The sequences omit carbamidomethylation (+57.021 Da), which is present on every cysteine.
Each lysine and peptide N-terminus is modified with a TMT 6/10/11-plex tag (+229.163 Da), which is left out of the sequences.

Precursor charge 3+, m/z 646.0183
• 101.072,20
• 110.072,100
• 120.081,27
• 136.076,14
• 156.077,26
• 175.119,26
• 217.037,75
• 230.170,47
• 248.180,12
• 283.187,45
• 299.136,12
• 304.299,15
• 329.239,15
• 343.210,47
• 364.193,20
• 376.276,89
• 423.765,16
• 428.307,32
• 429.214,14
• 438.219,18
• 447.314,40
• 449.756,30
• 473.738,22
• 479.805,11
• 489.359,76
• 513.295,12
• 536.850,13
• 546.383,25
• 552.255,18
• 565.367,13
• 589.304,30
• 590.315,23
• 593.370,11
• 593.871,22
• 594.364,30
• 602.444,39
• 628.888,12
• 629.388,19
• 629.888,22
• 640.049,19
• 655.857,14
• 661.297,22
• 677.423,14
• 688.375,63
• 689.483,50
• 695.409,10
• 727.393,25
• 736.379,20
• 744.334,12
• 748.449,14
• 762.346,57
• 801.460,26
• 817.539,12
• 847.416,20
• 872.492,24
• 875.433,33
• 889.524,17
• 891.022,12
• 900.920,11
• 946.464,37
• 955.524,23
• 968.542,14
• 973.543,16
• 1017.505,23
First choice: EETVLATVQALHTASH
Assignment confidence: very strong, 99%
PTMs: only the fixed ones
Monoisotopic mass: 1935.0264 Da
Precursor mass error: +3.4 ppm
Bond coverage: 8 of 15
Protein: Dolichyl-diphosphooligosaccharide--protein glycosyltransferase subunit 2 (Rpn2, P25235)
Protein's organism: Rattus norvegicus
Measured neutral mass: 1935.033 Da
Residues whose order the peaks leave open: E1-T3, V8-Q9, A10-L11, H12-S15
Assignments:
101.072 immonium Q
110.072 immonium H
156.077 y1
230.170 whole tag
473.738 y9-NH3(2+)
552.255 y5
589.304 b3
688.375 b4
736.379 y7
801.460 b5
847.416 y8-NH3
872.492 b6
973.543 b7

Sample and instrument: Sample: Rattus norvegicus. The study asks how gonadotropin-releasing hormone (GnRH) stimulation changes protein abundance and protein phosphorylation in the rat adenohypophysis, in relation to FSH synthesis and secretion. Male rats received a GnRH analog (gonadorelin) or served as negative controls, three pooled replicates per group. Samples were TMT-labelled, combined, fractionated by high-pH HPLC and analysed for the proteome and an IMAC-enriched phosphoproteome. Sample details: material: adenohypophysis; multiplexed conditions: negative control and GnRH (gonadorelin) treated. enzyme=trypsin. Fragmentation was carried out by HCD, with Q Exactive HF as the instrument.